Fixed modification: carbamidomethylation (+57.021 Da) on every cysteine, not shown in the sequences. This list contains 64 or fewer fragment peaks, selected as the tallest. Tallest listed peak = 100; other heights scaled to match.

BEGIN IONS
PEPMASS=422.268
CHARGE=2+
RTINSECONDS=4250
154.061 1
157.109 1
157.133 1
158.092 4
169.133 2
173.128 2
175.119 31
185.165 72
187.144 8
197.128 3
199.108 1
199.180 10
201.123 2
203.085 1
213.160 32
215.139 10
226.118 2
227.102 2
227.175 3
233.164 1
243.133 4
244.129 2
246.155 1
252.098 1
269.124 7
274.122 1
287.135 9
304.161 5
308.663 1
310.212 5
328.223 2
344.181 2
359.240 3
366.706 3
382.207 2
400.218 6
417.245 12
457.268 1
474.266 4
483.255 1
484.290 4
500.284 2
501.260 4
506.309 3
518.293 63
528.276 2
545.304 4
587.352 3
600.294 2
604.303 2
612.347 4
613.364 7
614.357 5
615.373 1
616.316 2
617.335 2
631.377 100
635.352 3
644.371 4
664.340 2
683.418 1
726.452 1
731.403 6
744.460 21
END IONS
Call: VLITLER (confidence 0.99)
PTMs: none
Explained intensity: 82%
Taxon: Ruegeria pomeroyi
Ion assignments: 175.119 = y1 +R; 304.161 = y2 +E; 417.245 = y3 +L; 518.293 = y4 +T; 631.377 = y5 +I; 744.460 = y6 +L; 213.160 = b2 +VL; 157.109 = y1-H2O; 158.092 = y1-NH3; 287.135 = y2-NH3; 400.218 = y3-NH3; 500.284 = y4-H2O; 613.364 = y5-H2O; 726.452 = y6-H2O; 185.165 = a2; 187.144 = int IT-CO; 197.128 = int IT-H2O; 199.180 = int LI-CO; 215.139 = int IT; 227.175 = int LI; 243.133 = int LE; 310.212 = int LIT-H2O; 328.223 = int LIT; 344.181 = int TLE; 457.268 = int ITLE

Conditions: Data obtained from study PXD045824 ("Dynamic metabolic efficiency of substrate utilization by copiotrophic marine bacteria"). The study's record names Alteromonas macleodii and Ruegeria pomeroyi DSS-3. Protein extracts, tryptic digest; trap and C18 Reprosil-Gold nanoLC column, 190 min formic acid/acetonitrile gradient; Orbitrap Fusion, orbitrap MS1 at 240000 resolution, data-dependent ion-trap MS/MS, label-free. Sample conditions: strain: DSS-3; material: cells; medium: glucose + acetate. Enzymatic digestion was performed using trypsin. Which instrument? Orbitrap Fusion.